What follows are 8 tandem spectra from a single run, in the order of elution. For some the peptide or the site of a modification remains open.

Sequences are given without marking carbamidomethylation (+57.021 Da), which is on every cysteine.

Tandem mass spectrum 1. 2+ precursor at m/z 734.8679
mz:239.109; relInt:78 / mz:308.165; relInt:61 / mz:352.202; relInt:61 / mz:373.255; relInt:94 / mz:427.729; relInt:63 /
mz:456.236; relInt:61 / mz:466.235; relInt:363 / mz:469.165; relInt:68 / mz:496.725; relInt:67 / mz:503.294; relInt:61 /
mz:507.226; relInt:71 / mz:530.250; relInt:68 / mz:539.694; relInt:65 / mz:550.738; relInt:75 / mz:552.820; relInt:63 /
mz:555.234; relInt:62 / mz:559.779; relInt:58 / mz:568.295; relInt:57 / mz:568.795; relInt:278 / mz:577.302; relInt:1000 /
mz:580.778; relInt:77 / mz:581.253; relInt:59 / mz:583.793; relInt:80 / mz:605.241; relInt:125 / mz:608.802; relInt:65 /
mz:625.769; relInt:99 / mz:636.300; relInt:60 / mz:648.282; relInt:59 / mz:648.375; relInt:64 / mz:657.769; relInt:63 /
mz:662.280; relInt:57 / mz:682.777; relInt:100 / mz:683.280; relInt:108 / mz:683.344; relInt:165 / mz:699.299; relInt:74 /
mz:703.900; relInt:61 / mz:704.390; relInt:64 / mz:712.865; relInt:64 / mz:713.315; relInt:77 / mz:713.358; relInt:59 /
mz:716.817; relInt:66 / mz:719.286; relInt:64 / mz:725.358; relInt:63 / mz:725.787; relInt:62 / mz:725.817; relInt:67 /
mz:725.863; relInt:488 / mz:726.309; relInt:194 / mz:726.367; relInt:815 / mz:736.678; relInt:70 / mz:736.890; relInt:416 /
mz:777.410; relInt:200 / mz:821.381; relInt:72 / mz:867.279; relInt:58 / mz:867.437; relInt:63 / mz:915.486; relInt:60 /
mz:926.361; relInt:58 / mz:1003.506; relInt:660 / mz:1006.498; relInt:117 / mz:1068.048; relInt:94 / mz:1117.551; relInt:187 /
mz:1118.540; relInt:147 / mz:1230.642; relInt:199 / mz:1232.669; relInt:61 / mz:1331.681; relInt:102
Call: HTLNPEETSSVVR (confidence 99%)
Annotation:
mz,ion
726.367,precursor-17^2
1003.506,y(9)
725.863,precursor-18^2
466.235,b(4)
777.410,y(7)
1230.642,y(11)
1117.551,y(10)
1331.681,y(12)
373.255,y(3)
239.109,b(2)
821.381,b(7)
496.725,b(9)-17^2
648.375,y(6)
352.202,b(3)

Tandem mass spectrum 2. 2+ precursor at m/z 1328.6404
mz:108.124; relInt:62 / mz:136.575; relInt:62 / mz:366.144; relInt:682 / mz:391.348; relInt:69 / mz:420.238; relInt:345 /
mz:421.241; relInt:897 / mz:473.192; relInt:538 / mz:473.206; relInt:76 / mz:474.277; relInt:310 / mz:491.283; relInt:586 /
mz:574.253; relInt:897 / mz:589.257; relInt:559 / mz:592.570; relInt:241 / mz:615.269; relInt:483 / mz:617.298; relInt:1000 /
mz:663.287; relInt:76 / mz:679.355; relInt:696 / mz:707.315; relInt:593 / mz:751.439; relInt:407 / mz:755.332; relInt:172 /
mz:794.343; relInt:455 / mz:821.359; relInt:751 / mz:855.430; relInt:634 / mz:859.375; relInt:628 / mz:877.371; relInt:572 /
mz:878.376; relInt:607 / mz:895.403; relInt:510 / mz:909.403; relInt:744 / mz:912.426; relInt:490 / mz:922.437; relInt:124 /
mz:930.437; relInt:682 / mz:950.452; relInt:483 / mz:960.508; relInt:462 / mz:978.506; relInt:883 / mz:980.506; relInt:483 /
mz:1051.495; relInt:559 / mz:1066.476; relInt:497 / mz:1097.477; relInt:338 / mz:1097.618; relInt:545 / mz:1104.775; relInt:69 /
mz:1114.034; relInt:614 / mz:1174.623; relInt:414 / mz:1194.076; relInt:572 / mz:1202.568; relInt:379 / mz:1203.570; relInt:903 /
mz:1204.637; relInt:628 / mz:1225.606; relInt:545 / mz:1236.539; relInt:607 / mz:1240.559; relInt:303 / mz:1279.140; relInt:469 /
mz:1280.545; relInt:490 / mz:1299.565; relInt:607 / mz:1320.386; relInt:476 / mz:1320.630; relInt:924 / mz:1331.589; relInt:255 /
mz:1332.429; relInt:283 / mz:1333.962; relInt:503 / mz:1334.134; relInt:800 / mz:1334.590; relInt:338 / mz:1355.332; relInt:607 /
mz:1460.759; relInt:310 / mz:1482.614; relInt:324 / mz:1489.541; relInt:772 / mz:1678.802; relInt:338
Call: TSAATSSTTSGSGTTPSPVPTTSTASVSK (confidence 90%)
Annotation:
mz,ion
978.506,y(10)
679.355,y(7)
878.376,b(10)-18 13C
707.315,b(8)
491.283,y(5)
877.371,b(10)-18
1225.606,y(27)-18^2
895.403,b(10)
1280.545,b(15)-18
960.508,y(10)-18
1174.623,y(12)
420.238,y(4)
1678.802,b(19)

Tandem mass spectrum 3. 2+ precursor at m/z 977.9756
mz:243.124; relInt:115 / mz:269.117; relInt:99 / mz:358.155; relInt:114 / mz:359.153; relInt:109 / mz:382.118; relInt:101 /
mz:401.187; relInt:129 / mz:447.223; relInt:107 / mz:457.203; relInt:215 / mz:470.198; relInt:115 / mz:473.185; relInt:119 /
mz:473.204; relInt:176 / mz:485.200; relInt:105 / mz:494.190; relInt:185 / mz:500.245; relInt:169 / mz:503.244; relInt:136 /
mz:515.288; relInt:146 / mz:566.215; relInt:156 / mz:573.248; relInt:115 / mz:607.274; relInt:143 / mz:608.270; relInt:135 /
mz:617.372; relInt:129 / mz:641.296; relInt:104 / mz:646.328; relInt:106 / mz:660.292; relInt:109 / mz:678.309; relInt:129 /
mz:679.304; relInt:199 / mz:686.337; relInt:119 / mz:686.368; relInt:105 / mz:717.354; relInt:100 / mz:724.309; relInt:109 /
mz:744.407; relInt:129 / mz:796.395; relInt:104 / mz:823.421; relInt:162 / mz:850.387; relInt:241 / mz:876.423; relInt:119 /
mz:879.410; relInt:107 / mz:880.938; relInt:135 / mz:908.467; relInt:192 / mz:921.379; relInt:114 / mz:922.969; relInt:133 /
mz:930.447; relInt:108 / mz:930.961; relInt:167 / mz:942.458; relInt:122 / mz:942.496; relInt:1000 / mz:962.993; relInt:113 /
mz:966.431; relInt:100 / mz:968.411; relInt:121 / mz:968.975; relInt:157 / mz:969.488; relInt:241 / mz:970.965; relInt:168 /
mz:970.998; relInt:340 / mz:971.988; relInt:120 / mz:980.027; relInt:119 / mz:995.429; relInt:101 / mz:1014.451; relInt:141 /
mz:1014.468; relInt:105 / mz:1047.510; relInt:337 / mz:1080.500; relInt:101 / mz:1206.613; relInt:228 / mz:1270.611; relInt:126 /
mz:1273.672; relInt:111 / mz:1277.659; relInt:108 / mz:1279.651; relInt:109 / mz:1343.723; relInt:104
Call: GSEGYLAATYPTVGQTSPR (confidence 90%)
Annotation:
mz,ion
942.496,y(9)
850.387,b(9)
1206.613,y(11)
494.190,b(5)
968.975,precursor-18^2
607.274,b(6)
678.309,b(7)
744.407,y(7)
660.292,b(7)-18
1277.659,y(12)
995.429,b(10)-18

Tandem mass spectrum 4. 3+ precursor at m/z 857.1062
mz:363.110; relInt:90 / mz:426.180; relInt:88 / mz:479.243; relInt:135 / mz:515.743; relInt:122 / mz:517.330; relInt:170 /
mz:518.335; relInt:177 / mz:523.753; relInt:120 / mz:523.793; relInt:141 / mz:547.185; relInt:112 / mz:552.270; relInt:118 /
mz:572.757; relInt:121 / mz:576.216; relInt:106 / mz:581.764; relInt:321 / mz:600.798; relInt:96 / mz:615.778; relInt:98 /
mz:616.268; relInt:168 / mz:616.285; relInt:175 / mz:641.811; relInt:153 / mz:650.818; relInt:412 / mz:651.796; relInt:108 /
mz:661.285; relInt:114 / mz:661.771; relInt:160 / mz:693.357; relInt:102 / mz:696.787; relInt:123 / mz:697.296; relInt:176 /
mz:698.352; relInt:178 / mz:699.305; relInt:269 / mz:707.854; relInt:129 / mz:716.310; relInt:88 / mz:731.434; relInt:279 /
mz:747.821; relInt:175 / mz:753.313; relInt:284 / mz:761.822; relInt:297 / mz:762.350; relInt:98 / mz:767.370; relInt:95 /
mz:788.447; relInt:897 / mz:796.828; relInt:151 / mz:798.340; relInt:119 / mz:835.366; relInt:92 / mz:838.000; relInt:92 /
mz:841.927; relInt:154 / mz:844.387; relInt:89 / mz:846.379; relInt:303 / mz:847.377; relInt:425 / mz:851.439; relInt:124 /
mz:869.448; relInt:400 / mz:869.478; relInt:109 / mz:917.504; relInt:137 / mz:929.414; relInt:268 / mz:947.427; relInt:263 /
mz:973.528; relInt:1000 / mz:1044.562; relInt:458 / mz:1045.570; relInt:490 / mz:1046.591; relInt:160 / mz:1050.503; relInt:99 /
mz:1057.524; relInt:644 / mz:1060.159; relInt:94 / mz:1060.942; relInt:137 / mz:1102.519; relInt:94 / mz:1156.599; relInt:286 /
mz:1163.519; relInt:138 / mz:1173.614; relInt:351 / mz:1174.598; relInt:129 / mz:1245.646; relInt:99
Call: ILSHGVTSFCPTLVTSPPEVYHK (confidence 60%)
Annotation:
mz,ion
1057.524,y(9)
650.818,b(12)^2
869.448,y(7)
1156.599,y(10)
698.352,b(13)-18^2
841.927,b(16)-18^2
641.811,b(12)-18^2
1102.519,b(10)
Further peaks fit a co-eluting peptide: AHEPTYFTVDCAEAGQGDVSIGIK (3+), giving y(5) 517.330, b(6) 699.305, y(8) 788.447, b(7) 846.379, b(8) 947.427, y(10) 973.528, y(11) 1044.562

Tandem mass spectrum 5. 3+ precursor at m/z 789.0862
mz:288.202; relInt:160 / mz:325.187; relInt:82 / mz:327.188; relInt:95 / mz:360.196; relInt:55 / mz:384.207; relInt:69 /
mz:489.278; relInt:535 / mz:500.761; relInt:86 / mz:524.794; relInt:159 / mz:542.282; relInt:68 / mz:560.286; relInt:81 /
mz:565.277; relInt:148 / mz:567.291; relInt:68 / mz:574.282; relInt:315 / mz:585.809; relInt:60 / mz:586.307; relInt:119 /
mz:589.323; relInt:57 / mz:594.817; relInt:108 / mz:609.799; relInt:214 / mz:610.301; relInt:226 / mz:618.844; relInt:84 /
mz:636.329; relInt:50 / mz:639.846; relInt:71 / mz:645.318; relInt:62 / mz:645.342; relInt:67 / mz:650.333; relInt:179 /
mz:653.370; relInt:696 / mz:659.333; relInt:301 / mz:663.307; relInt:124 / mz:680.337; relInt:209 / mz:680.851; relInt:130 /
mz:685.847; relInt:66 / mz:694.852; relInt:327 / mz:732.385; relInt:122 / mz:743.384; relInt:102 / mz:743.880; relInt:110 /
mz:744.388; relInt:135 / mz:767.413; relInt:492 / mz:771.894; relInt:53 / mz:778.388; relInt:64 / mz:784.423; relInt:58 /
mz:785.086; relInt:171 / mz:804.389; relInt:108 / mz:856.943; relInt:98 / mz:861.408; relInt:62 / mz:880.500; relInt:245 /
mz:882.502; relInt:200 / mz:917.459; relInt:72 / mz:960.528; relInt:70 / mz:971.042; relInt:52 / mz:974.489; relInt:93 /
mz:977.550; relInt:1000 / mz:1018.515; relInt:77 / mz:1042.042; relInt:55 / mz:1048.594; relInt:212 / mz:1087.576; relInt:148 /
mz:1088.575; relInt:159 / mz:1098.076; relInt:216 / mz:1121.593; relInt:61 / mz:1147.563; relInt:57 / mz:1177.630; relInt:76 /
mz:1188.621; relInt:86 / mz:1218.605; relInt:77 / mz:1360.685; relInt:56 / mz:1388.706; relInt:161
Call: KEM[Oxidation]ELVLSELEAAQRYLAQK (confidence 60%)
Annotation:
mz,ion
977.550,y(8)
489.278,y(8)^2
694.852,b(12)^2
659.333,b(11)^2
1048.594,y(9)
650.333,b(11)-18^2
1388.706,b(12)
524.794,y(9)^2
586.307,b(10)-17^2
594.817,b(10)^2
1188.621,b(10)
1177.630,y(10)
960.528,y(8)-17
685.847,b(12)-18^2
585.809,b(10)-18^2
589.323,y(10)^2

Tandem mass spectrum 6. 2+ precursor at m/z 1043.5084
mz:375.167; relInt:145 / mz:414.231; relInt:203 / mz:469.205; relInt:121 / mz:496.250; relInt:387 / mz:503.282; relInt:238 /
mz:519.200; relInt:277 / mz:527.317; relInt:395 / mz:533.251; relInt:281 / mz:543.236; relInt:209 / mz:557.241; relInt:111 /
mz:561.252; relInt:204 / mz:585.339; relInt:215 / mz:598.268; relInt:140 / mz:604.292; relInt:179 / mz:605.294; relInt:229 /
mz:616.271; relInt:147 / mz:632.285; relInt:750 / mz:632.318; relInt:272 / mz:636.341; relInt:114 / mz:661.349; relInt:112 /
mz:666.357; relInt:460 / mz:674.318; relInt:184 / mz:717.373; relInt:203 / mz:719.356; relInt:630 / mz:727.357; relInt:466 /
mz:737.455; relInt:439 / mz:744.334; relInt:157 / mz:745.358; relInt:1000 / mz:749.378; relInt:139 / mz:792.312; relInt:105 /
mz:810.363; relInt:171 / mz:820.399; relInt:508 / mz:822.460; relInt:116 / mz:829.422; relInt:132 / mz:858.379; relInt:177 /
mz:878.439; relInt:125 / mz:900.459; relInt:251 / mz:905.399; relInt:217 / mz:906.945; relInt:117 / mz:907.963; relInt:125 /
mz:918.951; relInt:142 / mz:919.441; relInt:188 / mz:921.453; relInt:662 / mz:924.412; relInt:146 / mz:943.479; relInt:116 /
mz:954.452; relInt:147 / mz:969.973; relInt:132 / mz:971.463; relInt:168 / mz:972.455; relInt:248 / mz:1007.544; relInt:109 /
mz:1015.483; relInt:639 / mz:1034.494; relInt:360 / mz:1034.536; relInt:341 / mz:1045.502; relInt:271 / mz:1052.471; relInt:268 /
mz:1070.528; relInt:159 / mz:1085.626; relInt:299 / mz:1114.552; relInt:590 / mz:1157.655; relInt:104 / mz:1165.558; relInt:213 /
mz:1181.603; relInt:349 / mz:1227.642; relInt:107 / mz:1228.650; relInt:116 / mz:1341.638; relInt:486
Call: LCTWAICFLTTSEEVQK (confidence 99%)
Annotation:
mz,ion
632.285,b(5)
921.453,y(8)
719.356,y(6)
820.399,y(7)
1341.638,y(11)
727.357,b(6)-18
1034.494,precursor-18^2
1181.603,y(10)
1034.536,y(9)
533.251,a(4)
519.200,internal CTWA
632.318,y(5)
1052.471,b(8)
503.282,y(4)
905.399,b(7)
1165.558,b(9)
543.236,b(4)-18
561.252,b(4)
604.292,a(5)
375.167,b(3)
906.945,y(15)^2

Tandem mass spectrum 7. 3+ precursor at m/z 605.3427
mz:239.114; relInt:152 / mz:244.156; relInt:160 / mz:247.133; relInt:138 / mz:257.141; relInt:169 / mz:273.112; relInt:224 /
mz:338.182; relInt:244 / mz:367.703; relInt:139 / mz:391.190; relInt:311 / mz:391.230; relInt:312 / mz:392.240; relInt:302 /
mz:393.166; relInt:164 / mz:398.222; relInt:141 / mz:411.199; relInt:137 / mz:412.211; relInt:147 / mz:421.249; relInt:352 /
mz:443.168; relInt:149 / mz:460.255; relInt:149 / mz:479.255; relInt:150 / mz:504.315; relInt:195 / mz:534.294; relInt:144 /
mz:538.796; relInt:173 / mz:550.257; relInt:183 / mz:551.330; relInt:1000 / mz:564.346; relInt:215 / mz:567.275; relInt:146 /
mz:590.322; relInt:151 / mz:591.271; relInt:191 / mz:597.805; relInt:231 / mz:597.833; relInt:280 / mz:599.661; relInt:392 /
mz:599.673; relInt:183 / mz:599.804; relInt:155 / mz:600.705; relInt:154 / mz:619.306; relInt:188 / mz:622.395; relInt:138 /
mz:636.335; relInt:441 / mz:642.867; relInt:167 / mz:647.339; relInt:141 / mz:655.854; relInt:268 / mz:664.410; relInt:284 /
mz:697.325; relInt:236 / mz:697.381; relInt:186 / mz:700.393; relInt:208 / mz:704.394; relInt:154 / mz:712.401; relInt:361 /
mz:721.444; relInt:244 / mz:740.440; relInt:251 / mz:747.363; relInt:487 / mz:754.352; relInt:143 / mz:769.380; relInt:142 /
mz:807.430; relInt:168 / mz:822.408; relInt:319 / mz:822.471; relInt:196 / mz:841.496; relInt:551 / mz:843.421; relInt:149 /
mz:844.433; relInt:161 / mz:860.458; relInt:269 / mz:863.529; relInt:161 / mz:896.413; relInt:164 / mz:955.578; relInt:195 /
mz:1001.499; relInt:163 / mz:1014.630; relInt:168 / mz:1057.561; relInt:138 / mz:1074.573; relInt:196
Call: KFDLDQLITHVLPFK (confidence 99%)
Annotation:
mz,ion
841.496,y(7)
747.363,b(6)
712.401,b(12)^2
421.249,y(7)^2
391.230,y(3)
391.190,b(3)
860.458,b(7)
655.854,b(11)^2
740.440,y(6)
338.182,internal THV
597.805,b(10)-17^2
1074.573,b(9)
504.315,y(4)
619.306,b(5)
599.673,precursor-17^3
843.421,b(7)-17
647.339,b(11)-17^2
1057.561,b(9)-17

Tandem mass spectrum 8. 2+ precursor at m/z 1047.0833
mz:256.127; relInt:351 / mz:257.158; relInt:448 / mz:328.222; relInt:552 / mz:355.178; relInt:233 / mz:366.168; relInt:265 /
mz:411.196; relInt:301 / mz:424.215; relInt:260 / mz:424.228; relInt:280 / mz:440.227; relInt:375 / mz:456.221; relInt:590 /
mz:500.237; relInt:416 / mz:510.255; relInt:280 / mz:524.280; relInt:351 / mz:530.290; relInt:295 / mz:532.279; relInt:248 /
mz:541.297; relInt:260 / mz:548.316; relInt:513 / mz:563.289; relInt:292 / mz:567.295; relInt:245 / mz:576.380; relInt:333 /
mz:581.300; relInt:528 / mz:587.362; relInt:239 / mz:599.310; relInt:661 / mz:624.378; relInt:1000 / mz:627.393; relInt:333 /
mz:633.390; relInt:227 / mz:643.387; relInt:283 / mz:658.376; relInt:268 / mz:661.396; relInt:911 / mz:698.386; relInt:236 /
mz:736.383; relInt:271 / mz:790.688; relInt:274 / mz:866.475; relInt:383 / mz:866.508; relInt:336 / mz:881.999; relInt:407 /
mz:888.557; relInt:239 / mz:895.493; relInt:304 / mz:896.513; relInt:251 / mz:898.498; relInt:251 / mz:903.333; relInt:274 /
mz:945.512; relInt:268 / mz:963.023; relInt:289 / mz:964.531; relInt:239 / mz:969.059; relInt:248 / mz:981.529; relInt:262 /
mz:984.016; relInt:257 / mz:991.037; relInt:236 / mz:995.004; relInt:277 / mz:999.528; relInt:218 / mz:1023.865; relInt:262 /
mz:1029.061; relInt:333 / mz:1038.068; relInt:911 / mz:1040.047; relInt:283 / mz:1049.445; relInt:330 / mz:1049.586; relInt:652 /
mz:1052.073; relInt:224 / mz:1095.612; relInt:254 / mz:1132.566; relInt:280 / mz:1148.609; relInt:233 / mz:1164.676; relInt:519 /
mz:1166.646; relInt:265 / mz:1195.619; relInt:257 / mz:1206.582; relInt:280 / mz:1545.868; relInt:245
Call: LGYLTLILCTAHTLVYGGK (confidence 90%)
Annotation:
mz,ion
661.396,b(6)
1038.068,precursor-18^2
548.316,b(5)
530.290,b(5)-18
643.387,b(6)-18
1206.582,y(11)
945.512,y(9)
981.529,y(18)-18^2
424.215,y(4)
1545.868,y(14)

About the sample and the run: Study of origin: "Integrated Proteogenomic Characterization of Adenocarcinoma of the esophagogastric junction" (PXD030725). The sample originates from Homo sapiens. Experimental condition: material: esophagogastric junction tissue. Proteins were proteolysed with trypsin. The mass spectrometer used for acquisition was autoflex.